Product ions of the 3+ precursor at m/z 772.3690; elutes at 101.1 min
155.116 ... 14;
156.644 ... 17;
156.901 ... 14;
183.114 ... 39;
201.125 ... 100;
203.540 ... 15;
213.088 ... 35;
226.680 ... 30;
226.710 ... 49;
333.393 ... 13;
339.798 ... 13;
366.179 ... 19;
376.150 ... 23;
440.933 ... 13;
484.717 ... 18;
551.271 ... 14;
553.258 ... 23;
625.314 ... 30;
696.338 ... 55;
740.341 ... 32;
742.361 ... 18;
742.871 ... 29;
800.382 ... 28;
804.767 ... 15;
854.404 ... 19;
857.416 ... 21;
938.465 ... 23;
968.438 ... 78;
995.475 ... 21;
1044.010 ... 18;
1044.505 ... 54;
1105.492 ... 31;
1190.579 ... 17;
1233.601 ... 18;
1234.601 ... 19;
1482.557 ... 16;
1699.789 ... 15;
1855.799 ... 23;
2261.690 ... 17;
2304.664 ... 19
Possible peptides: {"EVPDYLDHIKHPMDFATMR": "90%"}
Mods: none
Chemical formula: C103H155N27O30S2
Calculated monoisotopic mass: 2314.0875 Da
Precursor mass error: -1.0 ppm
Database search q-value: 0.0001
Source protein: Bromodomain-containing protein 1 (BRD1, O95696)
Position in protein: 595-613
Neutral mass: 2314.085 Da
Order not shown by the fragments: E1-V2, D4-D7, H8-I9, P12-M13, F15-R19
Labelled peaks: [(201.125, "a2"), (968.438, "y8"), (696.338, "y17^3"), (740.341, "y6"), (1105.492, "y9"), (625.314, "y5"), (376.150, "internal PDY"), (553.258, "y9^2"), (995.475, "y16^2"), (366.179, "internal LDH"), (1234.601, "y10 iso1"), (1233.601, "y10"), (1044.010, "y17^2"), (742.361, "y12^2"), (484.717, "y8^2")]

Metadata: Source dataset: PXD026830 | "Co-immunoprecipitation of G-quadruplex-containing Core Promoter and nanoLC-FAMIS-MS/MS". The sample was prepared from Homo sapiens. Sample conditions: strain: HEK293T; material: nuclear extract; extract: pull-down with biotinylated G4-containing core promoter DNA; treatment: vehicle (DMSO). Proteolysis: trypsin. Run on Orbitrap Exploris 480, fragmented with HCD.